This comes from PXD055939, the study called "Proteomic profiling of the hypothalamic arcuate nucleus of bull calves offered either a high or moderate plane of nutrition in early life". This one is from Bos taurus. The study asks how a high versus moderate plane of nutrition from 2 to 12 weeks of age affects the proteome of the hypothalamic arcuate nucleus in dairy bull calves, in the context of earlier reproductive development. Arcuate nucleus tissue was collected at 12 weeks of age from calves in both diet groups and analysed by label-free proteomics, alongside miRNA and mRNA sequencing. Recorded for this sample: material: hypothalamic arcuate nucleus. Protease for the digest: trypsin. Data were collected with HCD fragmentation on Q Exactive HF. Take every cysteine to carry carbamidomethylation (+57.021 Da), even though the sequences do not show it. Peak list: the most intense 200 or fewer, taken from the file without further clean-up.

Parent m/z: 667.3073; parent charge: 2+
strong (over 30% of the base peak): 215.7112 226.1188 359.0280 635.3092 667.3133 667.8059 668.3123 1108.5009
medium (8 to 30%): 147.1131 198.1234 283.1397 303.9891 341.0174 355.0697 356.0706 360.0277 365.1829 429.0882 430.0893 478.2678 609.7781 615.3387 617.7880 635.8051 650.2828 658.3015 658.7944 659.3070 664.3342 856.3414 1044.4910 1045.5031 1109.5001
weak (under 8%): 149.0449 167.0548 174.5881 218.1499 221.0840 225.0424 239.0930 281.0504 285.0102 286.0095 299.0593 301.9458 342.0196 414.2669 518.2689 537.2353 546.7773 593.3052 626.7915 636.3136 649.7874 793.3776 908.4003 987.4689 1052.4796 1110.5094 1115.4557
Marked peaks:
- 226.1188: b2
- 635.3092: prec-64^2
- 1108.5009: y11
- 1044.4910: y11-64
- 198.1234: a2
- 635.8051: prec-64^2 13C
- 856.3414: b9
- 1109.5001: y11 13C
- 478.2678: y4
- 658.7944: prec-17^2
- 664.3342: y6
- 1045.5031: y11-64 13C
- 365.1829: y3
- 283.1397: b3
- 147.1131: y1
- 658.3015: prec-18^2
- 609.7781: y12-18^2
- 793.3776: y7
- 218.1499: y2
- 987.4689: y10-64
- 1110.5094: y11 13C2
- 593.3052: y5
Sequence: PQGSGNEADLM[+15.9949]AK
How sure: confident
Error: +1.5 ppm; Matched intensity: 35%; Bond coverage: 9 of 12; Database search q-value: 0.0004; From protein: Spermatosis associated serine rich 2 like (SPATS2L, A0A3Q1NMR2); Species: Bos taurus; Observed mass: 1332.600 Da; Order taken from the database: P1-Q2, S4-N6